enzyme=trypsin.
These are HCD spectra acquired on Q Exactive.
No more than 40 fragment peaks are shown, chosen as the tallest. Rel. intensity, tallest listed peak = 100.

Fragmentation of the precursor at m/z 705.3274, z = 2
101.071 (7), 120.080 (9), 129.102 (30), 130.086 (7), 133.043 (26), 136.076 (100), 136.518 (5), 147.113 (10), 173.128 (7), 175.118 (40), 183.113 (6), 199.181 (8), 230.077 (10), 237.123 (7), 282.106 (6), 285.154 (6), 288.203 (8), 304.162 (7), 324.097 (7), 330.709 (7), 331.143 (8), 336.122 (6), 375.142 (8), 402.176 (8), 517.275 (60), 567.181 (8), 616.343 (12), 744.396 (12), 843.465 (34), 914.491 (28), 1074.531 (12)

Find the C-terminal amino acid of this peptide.
It is arginine (R).

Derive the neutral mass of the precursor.
Neutral mass = 2 × (m/z − 1.00728) = 1408.640 Da.

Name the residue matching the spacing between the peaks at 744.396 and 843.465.
The residue matching the gap of 99.069 is valine (V), residue mass 99.068.

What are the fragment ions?
101.071 = imm. Q, 133.043 = imm. C(cam), 136.076 = imm. Y, 175.118 = y1, 285.154 = QVG internal, 324.097 = YC[Carbamidomethyl] internal, 331.143 = C[Carbamidomethyl]AV internal, 336.122 = b3, 517.275 = y5, 567.181 = b5, 616.343 = y6, 744.396 = y7, 843.465 = y8, 914.491 = y9, 1074.531 = y10

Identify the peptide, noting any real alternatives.
* DGYC[Carbamidomethyl]AVQVGAVDR - confident, 99%

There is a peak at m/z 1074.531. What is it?
mz=1074.531; ion=y10; description=the last 10 residues (CAVQVGAVDR), charge 1+

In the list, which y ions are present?
y1, y5, y6, y7, y8, y9 and y10.

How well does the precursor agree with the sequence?
With a calculated m/z of 705.3275, the error comes to -0.2 ppm.